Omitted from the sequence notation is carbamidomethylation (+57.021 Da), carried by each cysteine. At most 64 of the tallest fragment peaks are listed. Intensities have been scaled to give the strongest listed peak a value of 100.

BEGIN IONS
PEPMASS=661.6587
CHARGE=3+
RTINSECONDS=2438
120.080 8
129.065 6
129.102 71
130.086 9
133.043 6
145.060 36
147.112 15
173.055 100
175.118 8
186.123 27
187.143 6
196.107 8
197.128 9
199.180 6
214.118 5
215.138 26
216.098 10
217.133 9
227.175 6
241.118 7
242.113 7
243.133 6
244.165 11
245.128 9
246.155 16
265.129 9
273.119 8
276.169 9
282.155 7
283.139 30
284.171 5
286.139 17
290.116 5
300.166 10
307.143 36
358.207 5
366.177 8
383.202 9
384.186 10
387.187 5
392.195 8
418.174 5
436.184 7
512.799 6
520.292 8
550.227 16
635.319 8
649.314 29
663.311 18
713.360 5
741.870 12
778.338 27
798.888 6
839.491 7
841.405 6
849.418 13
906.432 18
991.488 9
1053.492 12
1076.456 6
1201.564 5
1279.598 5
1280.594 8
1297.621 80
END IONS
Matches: {"(carb)-EITNGKPFFKDINECK": 0.99}
Intensity explained: 78%; Cleavages seen: 14 of 15; From protein: Fibrillin-1 (FBN1, P35555); Organism: Homo sapiens; Measured neutral mass: 1981.954 Da; Order not shown by the fragments: P7-F8
Peak identities: y1 at 147.11, y2 at 307.14, y3 at 436.18, y4 at 550.23, y5 at 663.31, y6 at 778.34, y7 at 906.43, y8 at 1053.49, y10 at 1297.62, y10^2 at 649.31, y11^2 at 713.36, y12^2 at 741.87, y13^2 at 798.89, y14^2 at 849.42, b1 at 173.06, b2 at 286.14, b3 at 387.19, y1-18 at 129.10, y1-17 at 130.09, y2-17 at 290.12, y3-18 at 418.17, y10-17 at 1280.59, b7-18^2 at 383.20, a1 at 145.06, GK internal at 186.12, IT-28 internal at 187.14, IT-18 internal at 197.13, IT internal at 215.14, TN internal at 216.10, PF-28 internal at 217.13, PF internal at 245.13, TNG internal at 273.12, FK internal at 276.17, NGK internal at 300.17, PFF internal at 392.20, KPFF internal at 520.29, PFFKD internal at 635.32, F immonium at 120.08, C(cam) immonium at 133.04

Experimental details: The sample originates from Homo sapiens. Conditions of this sample: clinical group: histologically normal; time: fetal; material: testis; extract: basic reversed-phase peptide fractionation; method: basic reversed-phase fractionation, LTQ Orbitrap Elite; fraction: 04. The digesting enzyme was trypsin. The spectra were recorded with HCD fragmentation.